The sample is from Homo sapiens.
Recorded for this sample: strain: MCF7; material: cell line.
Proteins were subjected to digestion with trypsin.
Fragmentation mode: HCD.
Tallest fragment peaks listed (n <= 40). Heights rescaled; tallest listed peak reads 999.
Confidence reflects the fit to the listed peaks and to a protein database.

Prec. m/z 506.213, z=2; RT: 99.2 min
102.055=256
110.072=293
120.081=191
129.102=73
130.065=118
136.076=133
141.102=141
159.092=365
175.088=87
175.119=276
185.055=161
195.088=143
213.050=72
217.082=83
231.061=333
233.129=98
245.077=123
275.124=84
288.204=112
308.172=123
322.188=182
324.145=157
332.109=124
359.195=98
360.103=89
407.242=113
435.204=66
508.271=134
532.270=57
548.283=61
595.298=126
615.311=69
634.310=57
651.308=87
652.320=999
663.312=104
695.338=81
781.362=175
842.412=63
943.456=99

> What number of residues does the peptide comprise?
The peptide has 8 residues.

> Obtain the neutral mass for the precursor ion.
1010.411 Da [(m/z − 1.00728) × 2].

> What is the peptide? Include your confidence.
DN[Deamidated]EGSWFR
Certainty: 0.99

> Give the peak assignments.
y1 at 175.12, y2 at 322.19, y3 at 508.27, y4 at 595.30, y5 at 652.32, y6 at 781.36, b2 at 231.06, b3 at 360.10, y5-H2O at 634.31, b2-H2O at 213.05, a3 at 332.11, int N[Deamidated]E-CO at 217.08, int N[Deamidated]E at 245.08, imm. E at 102.06, imm. F at 120.08, imm. W at 159.09

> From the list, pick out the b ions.
b2 and b3.

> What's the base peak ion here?
m/z 652.320 = y5; the last 5 residues (GSWFR), charge 1+.

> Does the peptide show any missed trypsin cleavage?
None present.

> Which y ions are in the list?
y1, y2, y3, y4, y5 and y6.